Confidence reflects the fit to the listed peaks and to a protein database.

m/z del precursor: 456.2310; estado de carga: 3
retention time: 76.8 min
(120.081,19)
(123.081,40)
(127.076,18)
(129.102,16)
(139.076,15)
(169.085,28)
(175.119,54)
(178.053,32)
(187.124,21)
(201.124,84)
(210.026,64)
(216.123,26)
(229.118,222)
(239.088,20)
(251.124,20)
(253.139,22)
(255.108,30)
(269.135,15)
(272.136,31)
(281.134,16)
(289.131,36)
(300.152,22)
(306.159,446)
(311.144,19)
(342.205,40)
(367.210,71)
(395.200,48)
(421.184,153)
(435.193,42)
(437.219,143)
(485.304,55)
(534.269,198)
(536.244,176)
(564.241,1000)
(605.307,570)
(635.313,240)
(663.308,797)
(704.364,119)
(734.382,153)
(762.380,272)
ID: DRYEVVALDMR, confident, 99%
Modified residues: none
Chemical formula: C58H95N17O19S
Calculated monoisotopic mass: 1365.6711 Da
Intensity explained: 86%
Bond coverage: 9 of 10
From protein: AB hydrolase-1 domain-containing protein (CHLRE_12g540550v5, A0A2K3D6X9)
Location: 128-138
Neutral mass: 1365.671 Da
Peak annotations:
m/z 175.119: y1+
m/z 201.124: internal EV-CO
m/z 229.118: internal EV
m/z 255.108: b2-NH3+
m/z 272.136: b2+
m/z 289.131: y2-NH3+
m/z 306.159: y2+
m/z 421.184: y3+
m/z 435.193: b3+
m/z 534.269: y4+
m/z 536.244: a4+
m/z 564.241: b4+
m/z 605.307: y5+
m/z 635.313: a5+
m/z 663.308: b5+
m/z 704.364: y6+
m/z 734.382: a6+
m/z 762.380: b6+

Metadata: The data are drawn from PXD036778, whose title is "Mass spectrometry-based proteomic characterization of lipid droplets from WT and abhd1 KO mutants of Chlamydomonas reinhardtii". The analysed material came from Chlamydomonas reinhardtii. Sample details: material: isolated lipid droplets; treatment: nitrogen starvation; genotype: wild type. The proteins were cleaved with trypsin. Acquired on Q Exactive HF.